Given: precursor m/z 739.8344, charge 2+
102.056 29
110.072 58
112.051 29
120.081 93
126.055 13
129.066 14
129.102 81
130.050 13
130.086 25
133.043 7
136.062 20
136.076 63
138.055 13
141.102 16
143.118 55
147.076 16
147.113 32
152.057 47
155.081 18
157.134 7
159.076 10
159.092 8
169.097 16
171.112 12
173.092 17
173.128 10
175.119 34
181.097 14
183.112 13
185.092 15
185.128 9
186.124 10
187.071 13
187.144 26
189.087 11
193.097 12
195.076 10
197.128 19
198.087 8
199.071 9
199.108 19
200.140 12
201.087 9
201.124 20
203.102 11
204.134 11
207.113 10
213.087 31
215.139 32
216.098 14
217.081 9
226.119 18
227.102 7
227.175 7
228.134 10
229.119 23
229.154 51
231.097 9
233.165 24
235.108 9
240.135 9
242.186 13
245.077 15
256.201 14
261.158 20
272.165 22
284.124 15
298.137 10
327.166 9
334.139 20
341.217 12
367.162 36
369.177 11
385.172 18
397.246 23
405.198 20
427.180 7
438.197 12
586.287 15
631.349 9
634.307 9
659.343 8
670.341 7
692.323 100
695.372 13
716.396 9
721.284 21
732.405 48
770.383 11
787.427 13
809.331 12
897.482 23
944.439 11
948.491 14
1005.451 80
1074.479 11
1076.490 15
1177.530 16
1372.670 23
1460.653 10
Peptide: ETATAPTDPPAPTST + a sodium ion in place of a proton (+21.982 Da) (site open) (toss-up, 40%)
What each peak is:
y4 405.198
y7 670.341
y10 1005.451
y11 1076.490
y12 1177.530
b2 231.097
b8 809.331
b11 1074.479
y2-H2O 189.087
b2-H2O 213.087
b3-H2O 284.124
b4-H2O 385.172
a1 102.056
a2 203.102

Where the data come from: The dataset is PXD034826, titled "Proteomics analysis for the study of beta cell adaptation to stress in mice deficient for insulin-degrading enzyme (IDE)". The analysed material came from Mus musculus. Conditions of this sample: strain: NOD; material: pancreatic islets. Proteins were cut into peptides with trypsin. The measurements were made on timsTOF. Fragments with a clear isotope pattern were recalculated as singly charged ions.